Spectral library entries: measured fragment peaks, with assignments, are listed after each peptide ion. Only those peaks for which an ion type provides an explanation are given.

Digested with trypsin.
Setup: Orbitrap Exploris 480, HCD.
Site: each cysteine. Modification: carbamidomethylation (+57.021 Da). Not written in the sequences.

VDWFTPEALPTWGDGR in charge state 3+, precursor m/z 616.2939
102.055, 5 imm(E)
120.081, 24 imm(F)
159.091, 36 imm(W)
171.113, 14 internal TP-CO
175.120, 5 y1
181.097, 5 internal TP-H2O
185.128, 4 internal AL
187.108, 7 a2
199.108, 19 internal TP
201.087, 3 internal EA
215.102, 7 b2
227.102, 18 internal PE
232.139, 21 y2
298.139, 21 internal PEA
383.230, 5 internal ALPT
394.688, 19 y7^2+
399.185, 4 internal TPEA
401.182, 6 b3
404.186, 22 y4
411.223, 8 internal PEAL
435.205, 4 internal WFT
590.267, 25 y5
591.278, 9 y11-NH3^2+
631.293, 5 b5-H2O
649.295, 11 b5
691.317, 21 y6
770.357, 15 y7-H2O
788.368, 100 y7
875.390, 6 b7
901.442, 5 y8
928.422, 8 b8-H2O
946.429, 9 b8
Match probability: 0.99

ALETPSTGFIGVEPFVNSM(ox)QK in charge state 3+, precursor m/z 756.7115
102.055, 24 imm(E)
120.081, 42 imm(F)
129.102, 32 y1-H2O
147.113, 17 y1
157.098, 14 internal GV
157.133, 32 a2
171.113, 9 internal IG
185.093, 9 internal PS
185.128, 35 b2
217.134, 14 internal PF-CO
229.118, 12 internal VE
245.128, 11 internal PF
314.171, 13 b3
415.219, 11 b4
483.737, 35 y8^2+
509.238, 9 y4
623.279, 29 y5
722.348, 28 y6
869.420, 15 y7
886.435, 12 b9-H2O
902.469, 28 y8-CH4SO
904.451, 18 b9
927.456, 9 y17^2+
966.471, 100 y8
1017.520, 15 b10
1056.526, 12 b11-H2O
1074.542, 29 b11
1095.515, 13 y9
1173.630, 11 b12
1251.606, 13 y11
1302.676, 10 b13
Match probability: 0.99

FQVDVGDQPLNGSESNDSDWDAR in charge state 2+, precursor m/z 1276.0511
101.071, 4 imm(Q)
120.081, 26 imm(F)
175.119, 15 y1
215.102, 7 internal VD
246.156, 48 y2
259.107, 9 b2-NH3
276.134, 85 b2
301.115, 5 internal GDQ
314.171, 6 internal VDV
343.163, 9 internal QVD
361.183, 20 y3
375.201, 19 b3
400.181, 6 internal VGDQ
442.231, 6 internal QVDV
490.229, 41 b4
547.260, 31 y4
561.298, 12 a5
589.297, 25 b5
646.313, 6 b6
662.286, 10 y5
743.343, 6 b7-H2O
749.318, 21 y6
761.344, 16 b7
831.855, 5 y15^2+
864.343, 11 y7
871.390, 10 b8-H2O
889.403, 30 b8
978.389, 12 y8
1065.423, 29 y9
1099.542, 8 b10
1194.466, 13 y10
1213.599, 6 b11
1267.541, 5 precursor-NH3^2+
1338.515, 47 y12
1452.565, 34 y13
1565.664, 7 y14
1644.673, 6 y15-H2O
1645.654, 13 y15-NH3
1662.706, 100 y15
1773.716, 11 y16-NH3
1905.782, 8 y17
1962.808, 28 y18
2061.892, 6 y19
Match probability: 0.99

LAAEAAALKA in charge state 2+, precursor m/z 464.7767
102.055, 2 imm(E)
115.087, 4 internal AA-CO
143.081, 9 internal AA
157.133, 100 a2
173.091, 9 internal AE-CO
185.128, 97 b2
200.139, 3 y2-H2O
201.087, 18 internal AE
201.122, 2 y2-NH3
214.118, 8 internal AAA
218.149, 29 y2
242.186, 10 internal LK
256.165, 17 b3
272.123, 12 internal AAE
313.223, 2 y3-H2O
327.201, 7 internal AAAL
331.233, 14 y3
343.160, 14 internal AAEA
357.212, 3 a4
367.198, 2 b4-H2O
385.206, 7 b4
402.269, 10 y4
428.250, 4 a5
438.234, 4 b5-H2O
456.243, 8 b5
473.307, 16 y5
499.288, 5 a6
509.274, 2 b6-H2O
527.281, 15 b6
544.344, 31 y6
598.318, 9 b7
655.374, 5 y7-H2O
673.386, 23 y7
726.410, 3 y8-H2O
744.423, 86 y8
815.460, 41 y9
Match probability: 0.99